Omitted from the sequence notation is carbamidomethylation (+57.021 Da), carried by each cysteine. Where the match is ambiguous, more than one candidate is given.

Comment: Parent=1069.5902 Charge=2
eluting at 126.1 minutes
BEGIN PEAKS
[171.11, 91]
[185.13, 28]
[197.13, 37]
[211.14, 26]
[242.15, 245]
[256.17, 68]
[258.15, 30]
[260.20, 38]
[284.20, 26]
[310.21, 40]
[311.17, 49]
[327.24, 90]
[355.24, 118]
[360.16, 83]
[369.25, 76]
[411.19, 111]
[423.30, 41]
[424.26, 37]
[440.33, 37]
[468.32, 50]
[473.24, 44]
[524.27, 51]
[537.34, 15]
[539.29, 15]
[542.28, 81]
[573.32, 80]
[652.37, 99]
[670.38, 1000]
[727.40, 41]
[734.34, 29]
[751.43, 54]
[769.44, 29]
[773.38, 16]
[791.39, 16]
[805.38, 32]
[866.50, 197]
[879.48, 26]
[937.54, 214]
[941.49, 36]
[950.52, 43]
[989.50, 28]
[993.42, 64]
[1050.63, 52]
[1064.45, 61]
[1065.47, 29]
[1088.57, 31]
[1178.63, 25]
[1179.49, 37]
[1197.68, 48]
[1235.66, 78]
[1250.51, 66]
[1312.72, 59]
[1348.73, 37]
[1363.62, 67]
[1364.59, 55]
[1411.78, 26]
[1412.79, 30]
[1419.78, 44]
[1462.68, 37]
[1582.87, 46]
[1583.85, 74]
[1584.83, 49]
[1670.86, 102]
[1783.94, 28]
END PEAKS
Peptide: VAALLSGDVDFIAPVPPTDLK [99%]
Formula: C99H160N22O30
Monoisotopic mass: 2137.1671 Da
Organism: Ruegeria pomeroyi
Fragment matches: y6 670.38; b3 242.15; y9 937.54; y8 866.50; b4 355.24; internal-PPTD 411.19; y16 1670.86; y6-H2O 652.37; b2 171.11; a4 327.24; y5 573.32; internal-AALL 369.25; y15 1583.85; internal-AAL 256.17; y12 1312.72; y7-H2O 751.43; y10 1050.63; internal-PPTDL 524.27; b5 468.32; y11 1197.68; b8 727.40; y2 260.20; a5 440.33; internal-PV 197.13; b10 941.49; b11 1088.57; internal-LSG 258.15; y13+i 1412.79; y7 769.44; internal-AL 185.13; y17 1783.94; y13 1411.78; b6-H2O 537.34

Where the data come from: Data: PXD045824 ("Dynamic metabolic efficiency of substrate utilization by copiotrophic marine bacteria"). Organisms in this study: Alteromonas macleodii and Ruegeria pomeroyi DSS-3. Recorded for this sample: strain: DSS-3; material: cells; medium: acetate. Digest: trypsin. Spectrometer: Orbitrap Fusion.